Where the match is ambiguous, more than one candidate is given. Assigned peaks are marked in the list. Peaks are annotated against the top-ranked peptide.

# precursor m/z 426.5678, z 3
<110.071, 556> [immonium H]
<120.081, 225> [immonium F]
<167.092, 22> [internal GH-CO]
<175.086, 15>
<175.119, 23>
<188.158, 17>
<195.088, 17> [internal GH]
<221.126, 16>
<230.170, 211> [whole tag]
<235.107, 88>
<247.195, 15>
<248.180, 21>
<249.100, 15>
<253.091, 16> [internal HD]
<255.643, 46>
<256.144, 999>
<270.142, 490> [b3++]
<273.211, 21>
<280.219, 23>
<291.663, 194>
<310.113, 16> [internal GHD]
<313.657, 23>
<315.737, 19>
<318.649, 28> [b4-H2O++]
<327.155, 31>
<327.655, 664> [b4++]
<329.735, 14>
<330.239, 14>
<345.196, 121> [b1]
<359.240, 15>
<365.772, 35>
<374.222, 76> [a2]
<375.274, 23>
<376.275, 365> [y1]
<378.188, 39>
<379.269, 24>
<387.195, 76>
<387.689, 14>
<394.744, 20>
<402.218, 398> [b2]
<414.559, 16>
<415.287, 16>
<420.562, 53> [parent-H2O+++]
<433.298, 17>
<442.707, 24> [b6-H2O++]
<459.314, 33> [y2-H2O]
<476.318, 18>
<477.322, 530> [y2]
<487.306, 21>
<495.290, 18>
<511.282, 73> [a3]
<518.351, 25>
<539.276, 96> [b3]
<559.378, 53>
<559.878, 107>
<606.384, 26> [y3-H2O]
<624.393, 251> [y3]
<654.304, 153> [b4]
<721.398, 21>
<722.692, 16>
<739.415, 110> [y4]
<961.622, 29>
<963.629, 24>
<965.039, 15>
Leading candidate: [TMT6plex]-DGHDFTK[TMT6plex]
ID confidence: 99%
Modifications: a TMT 6/10/11-plex tag on the N-terminus and a TMT 6/10/11-plex tag on K7
Formula: C51[13C]8H90N12[15N]2O17
Theoretical neutral mass: 1276.6817 Da
Error: -0.1 ppm
Intensity explained: 67%
Cleavages seen: 6 of 6
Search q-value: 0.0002
From protein: Propionate--CoA ligase (ACSS2, A0A8V0ZV64)
Location: 614-620
Protein's organism: Gallus gallus

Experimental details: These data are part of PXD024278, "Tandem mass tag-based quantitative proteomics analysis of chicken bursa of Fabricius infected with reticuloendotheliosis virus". The sample was taken from Gallus gallus. Sample conditions: strain: specific-pathogen-free chicken; material: bursa of Fabricius; fraction: 5. The digesting enzyme was trypsin. Acquisition: HCD on Q Exactive Plus.